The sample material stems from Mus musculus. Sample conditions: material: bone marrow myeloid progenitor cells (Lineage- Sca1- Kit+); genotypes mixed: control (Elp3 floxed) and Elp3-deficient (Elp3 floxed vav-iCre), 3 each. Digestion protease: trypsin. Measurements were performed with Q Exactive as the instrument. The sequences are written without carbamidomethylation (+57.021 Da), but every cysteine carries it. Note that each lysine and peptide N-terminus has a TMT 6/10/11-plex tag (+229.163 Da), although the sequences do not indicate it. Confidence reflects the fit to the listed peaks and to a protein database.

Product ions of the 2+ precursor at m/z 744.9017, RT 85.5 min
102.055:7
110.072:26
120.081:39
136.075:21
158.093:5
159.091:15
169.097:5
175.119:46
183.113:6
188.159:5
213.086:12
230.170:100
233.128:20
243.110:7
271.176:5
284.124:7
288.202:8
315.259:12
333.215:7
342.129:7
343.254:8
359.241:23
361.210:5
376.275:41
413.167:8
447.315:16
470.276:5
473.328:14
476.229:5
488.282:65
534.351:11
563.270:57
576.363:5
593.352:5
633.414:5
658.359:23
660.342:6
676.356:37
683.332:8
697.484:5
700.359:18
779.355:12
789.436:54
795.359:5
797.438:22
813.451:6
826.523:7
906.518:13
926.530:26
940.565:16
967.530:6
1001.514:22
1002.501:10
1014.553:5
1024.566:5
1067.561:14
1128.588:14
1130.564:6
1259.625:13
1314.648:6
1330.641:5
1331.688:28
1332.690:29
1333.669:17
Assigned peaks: 175.119 is y1, 288.202 is y2, 359.241 is y3, 488.282 is y4, 700.359 is y6, 813.451 is y7, 926.530 is y8, 1128.588 is y10, 361.210 is b1, 563.270 is b3, 676.356 is b4, 789.436 is b5, 1001.514 is b7, 1130.564 is b8, 158.093 is y1-NH3, 271.176 is y2-NH3, 470.276 is y4-H2O, 683.332 is y6-NH3, 333.215 is a1, 342.129 is PDE internal, 413.167 is PDEA internal, 102.055 is immonium E, 230.170 is intact tag
Sequence: MSDLIPDEALR, probability 99%
Mods: only the fixed ones
Chemical formula: C61[13C]4H110N15[15N]O21S
Error: +2.1 ppm
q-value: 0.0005
Protein: E3 SUMO-protein ligase NSE2 (Nsmce2, Q91VT1)
Protein positions: 222-232
Protein's organism: Mus musculus
Measured neutral mass: 1487.789 Da